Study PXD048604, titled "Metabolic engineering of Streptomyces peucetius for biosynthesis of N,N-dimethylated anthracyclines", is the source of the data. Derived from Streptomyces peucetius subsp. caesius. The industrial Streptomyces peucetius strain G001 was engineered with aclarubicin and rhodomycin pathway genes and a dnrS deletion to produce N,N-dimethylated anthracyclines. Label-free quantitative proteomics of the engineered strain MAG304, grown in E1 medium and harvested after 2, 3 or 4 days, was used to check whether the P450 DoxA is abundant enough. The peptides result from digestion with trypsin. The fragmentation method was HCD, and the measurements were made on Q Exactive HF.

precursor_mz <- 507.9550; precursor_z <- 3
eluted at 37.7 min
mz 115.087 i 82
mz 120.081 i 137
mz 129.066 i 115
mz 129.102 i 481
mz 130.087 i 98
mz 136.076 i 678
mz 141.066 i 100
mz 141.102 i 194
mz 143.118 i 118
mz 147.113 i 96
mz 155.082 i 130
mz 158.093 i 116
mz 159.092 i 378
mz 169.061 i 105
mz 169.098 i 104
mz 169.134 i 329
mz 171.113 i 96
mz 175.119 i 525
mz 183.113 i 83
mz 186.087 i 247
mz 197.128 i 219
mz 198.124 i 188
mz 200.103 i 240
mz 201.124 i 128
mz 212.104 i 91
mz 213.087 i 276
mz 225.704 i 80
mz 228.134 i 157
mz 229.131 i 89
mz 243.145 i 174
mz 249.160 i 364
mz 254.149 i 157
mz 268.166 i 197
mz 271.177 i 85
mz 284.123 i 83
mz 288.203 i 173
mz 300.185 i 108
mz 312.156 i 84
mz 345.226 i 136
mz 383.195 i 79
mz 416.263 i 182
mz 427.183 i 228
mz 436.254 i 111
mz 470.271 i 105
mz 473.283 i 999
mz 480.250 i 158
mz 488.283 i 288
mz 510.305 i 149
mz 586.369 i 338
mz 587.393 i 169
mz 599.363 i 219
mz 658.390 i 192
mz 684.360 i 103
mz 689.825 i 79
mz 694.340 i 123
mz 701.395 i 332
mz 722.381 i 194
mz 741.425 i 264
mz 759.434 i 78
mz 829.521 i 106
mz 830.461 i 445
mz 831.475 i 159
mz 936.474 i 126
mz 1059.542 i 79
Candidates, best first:
  (cam)-GKPVAPDVDLGAVAR: 25%
  GK(cam)PVAPDVDLGAVAR: 10%
Localization is not certain.
Peak annotations under the best match: 473.283 (y5), 175.119 (y1), 586.369 (y6), 701.395 (y7), 427.183 (internal PDVD), 268.166 (internal PVA), 722.381 (b7), 416.263 (y4), 243.145 (b2), 228.134 (internal GAV), 510.305 (b5), 345.226 (y3), 936.474 (b9), 158.093 (y1-17), 229.131 (y2-17), 312.156 (internal PDV), 284.123 (internal APD), 383.195 (internal VAPD)